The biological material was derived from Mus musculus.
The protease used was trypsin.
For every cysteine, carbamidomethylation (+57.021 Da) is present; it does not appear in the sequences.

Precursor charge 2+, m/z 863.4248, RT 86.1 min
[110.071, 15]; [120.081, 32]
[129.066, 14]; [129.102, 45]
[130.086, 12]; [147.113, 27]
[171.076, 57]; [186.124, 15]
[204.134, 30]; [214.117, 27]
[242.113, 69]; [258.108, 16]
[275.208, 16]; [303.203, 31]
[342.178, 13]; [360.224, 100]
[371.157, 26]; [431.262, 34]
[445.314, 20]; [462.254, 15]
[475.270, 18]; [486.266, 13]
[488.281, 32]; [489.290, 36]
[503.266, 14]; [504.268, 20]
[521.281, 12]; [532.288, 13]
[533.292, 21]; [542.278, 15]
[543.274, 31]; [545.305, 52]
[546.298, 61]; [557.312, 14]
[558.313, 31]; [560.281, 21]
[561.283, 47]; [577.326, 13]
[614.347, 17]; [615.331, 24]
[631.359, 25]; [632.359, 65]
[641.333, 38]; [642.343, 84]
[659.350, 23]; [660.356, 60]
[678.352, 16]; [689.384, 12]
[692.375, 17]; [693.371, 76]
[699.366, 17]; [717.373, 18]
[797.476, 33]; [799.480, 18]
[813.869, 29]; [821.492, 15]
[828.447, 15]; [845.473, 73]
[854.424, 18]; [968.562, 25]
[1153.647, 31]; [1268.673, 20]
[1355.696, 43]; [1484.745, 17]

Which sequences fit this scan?
(+42.01)-AGAESDGQFQFTGIKK (prob. 99%)

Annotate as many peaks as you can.
mz,ion
147.11,y1
275.21,y2
445.31,y4
821.49,y7
968.56,y8
1153.65,y10
577.33,y10^2+
1268.67,y11
1355.70,y12
678.35,y12^2+
1484.75,y13
171.08,b2
242.11,b3
371.16,b4
129.10,y1-H2O
130.09,y1-NH3
214.12,a3
854.42,precursor-H2O^2+
258.11,int. GAE
120.08,immonium F

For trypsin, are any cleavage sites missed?
Yes, 1; the enzyme did not cut after K15.